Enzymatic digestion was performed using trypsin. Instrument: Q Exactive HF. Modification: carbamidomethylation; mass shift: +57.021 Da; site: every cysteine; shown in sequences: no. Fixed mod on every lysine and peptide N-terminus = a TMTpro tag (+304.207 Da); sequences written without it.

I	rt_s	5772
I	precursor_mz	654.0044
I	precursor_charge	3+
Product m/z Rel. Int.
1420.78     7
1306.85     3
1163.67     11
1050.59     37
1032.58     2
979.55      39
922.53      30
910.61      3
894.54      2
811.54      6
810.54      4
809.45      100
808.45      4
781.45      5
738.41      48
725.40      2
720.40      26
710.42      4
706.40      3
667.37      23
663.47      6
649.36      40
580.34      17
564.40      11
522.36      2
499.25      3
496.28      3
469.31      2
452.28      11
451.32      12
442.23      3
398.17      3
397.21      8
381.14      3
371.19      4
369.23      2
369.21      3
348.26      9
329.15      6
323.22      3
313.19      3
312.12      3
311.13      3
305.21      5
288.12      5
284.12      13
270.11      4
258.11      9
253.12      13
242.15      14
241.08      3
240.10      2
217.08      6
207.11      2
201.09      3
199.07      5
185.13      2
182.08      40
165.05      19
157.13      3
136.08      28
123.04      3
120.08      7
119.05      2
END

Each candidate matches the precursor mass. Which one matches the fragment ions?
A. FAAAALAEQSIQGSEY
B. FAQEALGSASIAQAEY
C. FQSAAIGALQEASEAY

Answer: C, FQSAAIGALQEASEAY. For the b and y ions, the match counts are 2 for A, 2 for B and 12 for C.

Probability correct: 0.99
Ion assignments:
immonium F: 120.08
immonium Y: 136.08
internal AI-CO: 157.13
y_1: 182.08
internal AI: 185.13
internal SE-H2O: 199.07
internal EA: 201.09
internal SE: 217.08
internal QE-H2O: 240.10
internal LQ: 242.15
y_2: 253.12
internal QE: 258.11
internal EAS-H2O: 270.11
internal EAS: 288.12
whole tag: 305.21
internal QEA-H2O: 311.13
internal ALQ: 313.19
internal QEA: 329.15
internal LQE: 371.19
internal ALQE: 442.23
b_1: 452.28
b_2: 580.34
b_3-H2O: 649.36
b_3: 667.37
a_4: 710.42
b_4-H2O: 720.40
b_4: 738.41
a_5: 781.45
b_5: 809.45
a_6: 894.54
b_6: 922.53
b_7: 979.55
b_8-H2O: 1032.58
b_8: 1050.59
b_9: 1163.67
b_11: 1420.78